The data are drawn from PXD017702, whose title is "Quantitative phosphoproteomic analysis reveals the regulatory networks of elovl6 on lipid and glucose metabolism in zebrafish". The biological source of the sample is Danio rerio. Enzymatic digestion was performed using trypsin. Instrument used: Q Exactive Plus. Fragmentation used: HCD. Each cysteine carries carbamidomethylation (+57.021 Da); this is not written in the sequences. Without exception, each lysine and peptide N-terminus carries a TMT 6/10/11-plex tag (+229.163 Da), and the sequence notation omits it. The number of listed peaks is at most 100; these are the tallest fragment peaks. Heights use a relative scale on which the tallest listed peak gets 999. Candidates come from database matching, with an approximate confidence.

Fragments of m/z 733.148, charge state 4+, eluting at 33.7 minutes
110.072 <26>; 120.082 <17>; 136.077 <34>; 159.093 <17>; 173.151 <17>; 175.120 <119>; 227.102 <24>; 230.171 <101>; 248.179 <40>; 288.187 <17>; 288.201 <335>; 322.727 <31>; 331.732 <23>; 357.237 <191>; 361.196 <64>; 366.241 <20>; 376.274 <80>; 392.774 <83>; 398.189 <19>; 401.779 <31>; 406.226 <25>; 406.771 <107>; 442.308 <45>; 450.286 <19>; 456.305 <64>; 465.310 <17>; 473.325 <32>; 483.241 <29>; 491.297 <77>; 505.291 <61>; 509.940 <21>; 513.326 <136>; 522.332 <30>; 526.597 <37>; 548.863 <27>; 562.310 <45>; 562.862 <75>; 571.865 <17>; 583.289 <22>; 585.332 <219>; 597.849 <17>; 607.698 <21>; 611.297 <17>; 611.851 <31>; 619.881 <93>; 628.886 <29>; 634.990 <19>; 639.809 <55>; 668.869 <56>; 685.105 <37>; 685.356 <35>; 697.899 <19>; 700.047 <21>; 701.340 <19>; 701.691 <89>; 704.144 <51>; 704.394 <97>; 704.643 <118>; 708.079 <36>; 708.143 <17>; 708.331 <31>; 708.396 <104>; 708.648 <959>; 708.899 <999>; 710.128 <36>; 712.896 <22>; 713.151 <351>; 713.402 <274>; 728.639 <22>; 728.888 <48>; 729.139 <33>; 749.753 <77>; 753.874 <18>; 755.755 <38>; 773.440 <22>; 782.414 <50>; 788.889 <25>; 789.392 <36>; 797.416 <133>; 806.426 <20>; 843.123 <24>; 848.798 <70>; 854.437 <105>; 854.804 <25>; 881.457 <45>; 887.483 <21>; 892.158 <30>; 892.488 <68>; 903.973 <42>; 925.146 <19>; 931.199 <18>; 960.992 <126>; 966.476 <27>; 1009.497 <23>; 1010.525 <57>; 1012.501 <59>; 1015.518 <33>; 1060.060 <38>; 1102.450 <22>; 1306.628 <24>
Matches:
- KGS[Phospho]VVNVNPTNIRPQSDAPEIR [0.99]
Modifications: phosphorylation on S3
Molecular formula: C117[13C]8H212N35[15N]2O41P
Calculated mass: 2928.5588 Da
Backbone bonds with an ion: 11 of 21
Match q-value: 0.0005
Protein match: non-specific serine/threonine protein kinase (si:zfos-2326c3.2, A0A8M3B8F4)
Position in protein: 824-845
Taxon: Danio rerio
Measured neutral mass: 2928.563 Da
Residues whose order the peaks leave open: K1-G2, P9-R13, P14-D17, A18-E20
Assigned peaks: 175.120 -> y1; 227.102 -> internal-PE; 230.171 -> whole tag; 288.201 -> y2; 322.727 -> b2 2+; 357.237 -> b3-H3PO4 2+; 406.226 -> b3 2+; 406.771 -> b4-H3PO4 2+; 456.305 -> b5-H3PO4 2+; 505.291 -> b5 2+; 513.326 -> b6-H3PO4 2+; 562.310 -> b6 2+; 562.862 -> b7-H3PO4 2+; 585.332 -> y5; 611.851 -> b7 2+; 619.881 -> b8-H3PO4 2+; 668.869 -> b8 2+; 708.396 -> b9-H2O 2+; 708.648 -> p-H3PO4 4+; 708.899 -> p-H3PO4 4+ iso1; 728.639 -> p-H2O 4+; 728.888 -> p-NH3 4+; 729.139 -> p-NH3 4+ iso1; 782.414 -> b17 3+; 797.416 -> y14 2+; 854.437 -> y15 2+; 881.457 -> b20 3+; 903.973 -> y16 2+; 960.992 -> y17 2+; 1010.525 -> y18 2+; 1012.501 -> y9; 1060.060 -> y19 2+